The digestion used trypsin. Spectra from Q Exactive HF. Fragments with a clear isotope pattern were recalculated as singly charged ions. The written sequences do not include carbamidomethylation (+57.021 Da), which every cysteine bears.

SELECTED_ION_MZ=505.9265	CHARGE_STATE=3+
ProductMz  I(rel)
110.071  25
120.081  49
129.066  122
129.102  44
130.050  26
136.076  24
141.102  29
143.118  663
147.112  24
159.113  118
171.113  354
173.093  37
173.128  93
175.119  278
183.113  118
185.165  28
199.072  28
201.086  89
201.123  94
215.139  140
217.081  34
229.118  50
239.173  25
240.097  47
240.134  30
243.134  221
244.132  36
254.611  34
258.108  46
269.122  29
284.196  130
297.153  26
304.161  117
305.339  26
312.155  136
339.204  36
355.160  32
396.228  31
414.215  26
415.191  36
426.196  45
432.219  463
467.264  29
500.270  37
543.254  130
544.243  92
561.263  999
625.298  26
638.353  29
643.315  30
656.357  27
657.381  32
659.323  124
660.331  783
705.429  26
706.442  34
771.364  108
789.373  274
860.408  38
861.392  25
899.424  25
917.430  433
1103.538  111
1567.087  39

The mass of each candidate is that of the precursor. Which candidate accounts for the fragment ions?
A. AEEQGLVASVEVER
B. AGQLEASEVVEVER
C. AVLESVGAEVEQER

Candidate C: AVLESVGAEVEQER. Per candidate, the matched b and y ions number 3 for A, 3 for B and 13 for C.

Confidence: high
Peak annotations:
129.066  int. GA
143.118  a2
171.113  b2
173.093  int. AE-CO
175.119  y1
199.072  int. ES-H2O
201.086  int. AE
201.123  int. EV-CO
215.139  int. LE-CO
217.081  int. ES
229.118  int. EV
240.097  int. EQ-H2O
243.134  int. LE
258.108  int. EQ
284.196  b3
304.161  y2
415.191  y3-NH3
432.219  y3
500.270  b5
543.254  y4-H2O
561.263  y4
638.353  b7-H2O
656.357  b7
660.331  y5
771.364  y6-H2O
789.373  y6
860.408  y7
899.424  y8-H2O
917.430  y8
1103.538  y10